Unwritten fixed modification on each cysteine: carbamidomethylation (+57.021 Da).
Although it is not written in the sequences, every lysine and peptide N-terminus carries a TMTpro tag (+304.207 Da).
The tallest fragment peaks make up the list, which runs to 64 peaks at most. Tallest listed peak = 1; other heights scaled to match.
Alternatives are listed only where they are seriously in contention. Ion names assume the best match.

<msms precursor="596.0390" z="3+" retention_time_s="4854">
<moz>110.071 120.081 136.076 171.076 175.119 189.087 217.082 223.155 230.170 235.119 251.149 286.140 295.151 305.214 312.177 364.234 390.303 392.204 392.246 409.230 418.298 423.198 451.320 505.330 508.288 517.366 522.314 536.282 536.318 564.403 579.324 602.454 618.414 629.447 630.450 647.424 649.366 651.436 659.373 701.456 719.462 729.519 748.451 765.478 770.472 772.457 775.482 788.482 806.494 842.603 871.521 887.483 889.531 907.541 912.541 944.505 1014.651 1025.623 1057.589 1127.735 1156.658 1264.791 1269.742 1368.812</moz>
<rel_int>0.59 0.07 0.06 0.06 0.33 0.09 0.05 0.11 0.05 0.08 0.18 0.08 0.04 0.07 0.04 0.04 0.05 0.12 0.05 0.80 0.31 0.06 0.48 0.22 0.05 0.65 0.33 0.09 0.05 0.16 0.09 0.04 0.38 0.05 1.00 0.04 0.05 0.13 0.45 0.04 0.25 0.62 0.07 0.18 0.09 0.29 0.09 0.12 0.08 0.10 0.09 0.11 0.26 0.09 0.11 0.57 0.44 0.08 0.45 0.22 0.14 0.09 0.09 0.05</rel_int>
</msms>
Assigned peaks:
175.12 → y(1)
312.18 → y(2)
409.23 → y(3)
522.31 → y(4)
659.37 → y(5)
772.46 → y(6)
887.48 → y(7)
944.51 → y(8)
1057.59 → y(9)
1156.66 → y(10)
1269.74 → y(11)
1368.81 → y(12)
418.30 → b(1)
517.37 → b(2)
630.45 → b(3)
729.52 → b(4)
842.60 → b(5)
1014.65 → b(7)
1127.74 → b(8)
1264.79 → b(9)
806.49 → b(12)++
295.15 → y(2)-NH3
392.20 → y(3)-NH3
390.30 → a(1)
602.45 → a(3)
223.16 → LH-CO internal
235.12 → PH internal
251.15 → LH internal
286.14 → LGD internal
364.23 → LHI internal
423.20 → GDLH internal
110.07 → H immonium
305.21 → cleaved tag
Proposed peptide: LVLVLGDLHIPHR
Conf.: 0.99
Not ruled out: nothing close
Formula: C77[13C]7H141N21[15N]2O19; Monoisotopic mass: 1785.0950 Da; Precursor error: +0.1 ppm; Intensity explained: 70%; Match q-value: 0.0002; Taxon: Rattus norvegicus; Observed mass: 1785.095 Da; Order not shown by the fragments: none

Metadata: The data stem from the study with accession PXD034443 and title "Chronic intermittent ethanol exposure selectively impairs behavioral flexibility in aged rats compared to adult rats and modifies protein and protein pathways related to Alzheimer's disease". The analysed material came from Rattus norvegicus. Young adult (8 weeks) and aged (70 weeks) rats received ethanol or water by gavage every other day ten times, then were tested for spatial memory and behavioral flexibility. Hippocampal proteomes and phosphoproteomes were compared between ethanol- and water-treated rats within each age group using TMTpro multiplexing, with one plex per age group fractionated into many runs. Cleavage enzyme: trypsin. Acquisition was done on Q Exactive HF.